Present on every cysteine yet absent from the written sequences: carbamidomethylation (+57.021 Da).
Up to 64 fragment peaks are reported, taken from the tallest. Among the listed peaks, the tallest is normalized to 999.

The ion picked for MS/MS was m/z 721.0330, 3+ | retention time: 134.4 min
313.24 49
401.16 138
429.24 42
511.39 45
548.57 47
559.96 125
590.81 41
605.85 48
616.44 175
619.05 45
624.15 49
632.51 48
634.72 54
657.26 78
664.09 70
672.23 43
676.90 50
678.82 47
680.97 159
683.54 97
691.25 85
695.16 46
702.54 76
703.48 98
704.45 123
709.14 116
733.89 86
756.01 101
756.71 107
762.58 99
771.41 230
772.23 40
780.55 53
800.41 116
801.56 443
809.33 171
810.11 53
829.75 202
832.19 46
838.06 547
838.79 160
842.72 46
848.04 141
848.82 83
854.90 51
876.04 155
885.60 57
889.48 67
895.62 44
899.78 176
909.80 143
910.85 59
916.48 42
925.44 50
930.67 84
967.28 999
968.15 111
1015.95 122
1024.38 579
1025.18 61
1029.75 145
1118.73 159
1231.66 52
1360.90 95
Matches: {"LPNLPYAYDALEPYIDQR[+10.0083]": 0.85}
Modified residues: a heavy SILAC label on R18; Molecular formula: C94[13C]6H147N19[15N]4O30; Calculated mass: 2160.0767 Da; Error: +0.2 ppm; Share of listed intensity explained: 38%; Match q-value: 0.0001; Protein's organism: Staphylococcus aureus; Precursor neutral mass: 2160.077 Da; Residues the ladder does not order: P2-A10, Y14-D16, Q17-R18
Assignments:
313.24 49 y2
401.16 138 ?
429.24 42 ?
511.39 45 ?
548.57 47 ?
559.96 125 b10++
590.81 41 ?
605.85 48 ?
616.44 175 b11++
619.05 45 ?
624.15 49 ?
632.51 48 ?
634.72 54 ?
657.26 78 ?
664.09 70 ?
672.23 43 ?
676.90 50 ?
678.82 47 ?
680.97 159 b12++
683.54 97 ?
691.25 85 ?
695.16 46 ?
702.54 76 ?
703.48 98 ?
704.45 123 y5
709.14 116 ?
733.89 86 ?
756.01 101 ?
756.71 107 ?
762.58 99 ?
771.41 230 ?
772.23 40 ?
780.55 53 ?
800.41 116 ?
801.56 443 y6
809.33 171 ?
810.11 53 ?
829.75 202 ?
832.19 46 ?
838.06 547 ?
838.79 160 ?
842.72 46 ?
848.04 141 ?
848.82 83 ?
854.90 51 ?
876.04 155 ?
885.60 57 ?
889.48 67 ?
895.62 44 ?
899.78 176 ?
909.80 143 ?
910.85 59 ?
916.48 42 ?
925.44 50 ?
930.67 84 y7
967.28 999 y16-H2O++
968.15 111 ?
1015.95 122 ?
1024.38 579 y17++
1025.18 61 ?
1029.75 145 ?
1118.73 159 b10
1231.66 52 b11
1360.90 95 b12

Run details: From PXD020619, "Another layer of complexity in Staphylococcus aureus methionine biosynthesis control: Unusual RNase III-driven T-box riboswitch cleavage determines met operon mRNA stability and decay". The origin of the sample is Staphylococcus aureus subsp. aureus str. Newman. Peptides were produced with trypsin as the protease. Fragmentation by CID. Low-resolution MS/MS; allow 0.5 m/z on fragment masses.